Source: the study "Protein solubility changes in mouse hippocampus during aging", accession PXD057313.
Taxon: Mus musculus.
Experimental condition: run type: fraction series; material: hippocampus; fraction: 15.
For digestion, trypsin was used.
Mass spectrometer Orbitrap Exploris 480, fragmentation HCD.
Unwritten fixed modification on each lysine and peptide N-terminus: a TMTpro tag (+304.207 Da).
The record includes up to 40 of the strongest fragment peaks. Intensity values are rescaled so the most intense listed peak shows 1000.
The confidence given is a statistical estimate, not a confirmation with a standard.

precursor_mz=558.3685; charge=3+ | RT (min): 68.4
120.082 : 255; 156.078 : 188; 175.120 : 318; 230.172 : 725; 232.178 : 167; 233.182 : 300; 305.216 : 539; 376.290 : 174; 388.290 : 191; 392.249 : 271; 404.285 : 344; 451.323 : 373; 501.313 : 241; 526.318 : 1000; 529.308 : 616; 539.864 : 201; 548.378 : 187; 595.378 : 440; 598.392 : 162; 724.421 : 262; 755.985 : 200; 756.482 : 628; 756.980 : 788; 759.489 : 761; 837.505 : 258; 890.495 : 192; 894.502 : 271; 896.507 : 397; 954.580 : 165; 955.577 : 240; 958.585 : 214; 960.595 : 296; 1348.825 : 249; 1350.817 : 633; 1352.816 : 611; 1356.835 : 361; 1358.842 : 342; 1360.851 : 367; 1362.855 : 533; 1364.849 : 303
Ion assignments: 305.216 = cleaved tag; 595.378 = y3; 451.323 = y1; 404.285 = b1; 724.421 = y4; 837.505 = y5; 539.864 = b4 2+; 376.290 = a1
Candidates, best first: {"VKLEGSK": "probable"}
Modifications: only the fixed ones; Molecular formula: C57[13C]21H136N12[15N]6O20; Theoretical neutral mass: 1672.0705 Da; Precursor error: +7.9 ppm; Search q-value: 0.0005; Protein: Protein RCC2 (Rcc2, Q8BK67); Protein's organism: Mus musculus